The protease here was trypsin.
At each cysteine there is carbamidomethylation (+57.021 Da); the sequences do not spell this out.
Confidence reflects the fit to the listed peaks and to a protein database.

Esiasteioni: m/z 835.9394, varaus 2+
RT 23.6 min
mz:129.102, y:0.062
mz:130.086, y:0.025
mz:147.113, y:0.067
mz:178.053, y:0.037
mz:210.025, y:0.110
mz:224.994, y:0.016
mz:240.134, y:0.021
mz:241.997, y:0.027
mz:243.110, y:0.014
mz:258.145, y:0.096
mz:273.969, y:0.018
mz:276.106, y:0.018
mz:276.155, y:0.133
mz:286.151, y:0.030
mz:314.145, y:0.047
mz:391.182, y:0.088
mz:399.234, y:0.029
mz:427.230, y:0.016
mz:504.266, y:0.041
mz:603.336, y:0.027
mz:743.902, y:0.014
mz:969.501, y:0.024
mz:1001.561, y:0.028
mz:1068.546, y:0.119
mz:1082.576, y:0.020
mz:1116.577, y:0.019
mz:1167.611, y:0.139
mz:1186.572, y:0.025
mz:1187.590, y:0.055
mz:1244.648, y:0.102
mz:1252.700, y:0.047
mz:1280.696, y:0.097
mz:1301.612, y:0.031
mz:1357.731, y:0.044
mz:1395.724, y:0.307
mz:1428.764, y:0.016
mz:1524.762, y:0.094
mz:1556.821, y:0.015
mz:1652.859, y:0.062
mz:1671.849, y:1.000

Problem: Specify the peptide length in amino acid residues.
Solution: 17 residues.

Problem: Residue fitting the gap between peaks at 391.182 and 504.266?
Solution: The residue matching the gap of 113.084 is leucine or isoleucine (L/I), residue mass 113.084.

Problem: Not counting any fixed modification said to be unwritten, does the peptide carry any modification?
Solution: No reportable modification.

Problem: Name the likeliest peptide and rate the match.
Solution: GGAGALGADRIEVIDEK, probability 99%

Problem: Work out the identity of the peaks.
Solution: y1-H2O (129.102); y1-NH3 (130.086); y1 (147.113); b4 (243.110); y2-H2O (258.145); y2 (276.155); a5 (286.151); b5 (314.145); y3 (391.182); a6 (399.234); b6 (427.230); y4 (504.266); y5 (603.336); y8 (1001.561); b12 (1068.546); b13 (1167.611); y11 (1244.648); a14 (1252.700); b14 (1280.696); y12 (1357.731); b15 (1395.724); y13 (1428.764); b16 (1524.762); y15 (1556.821)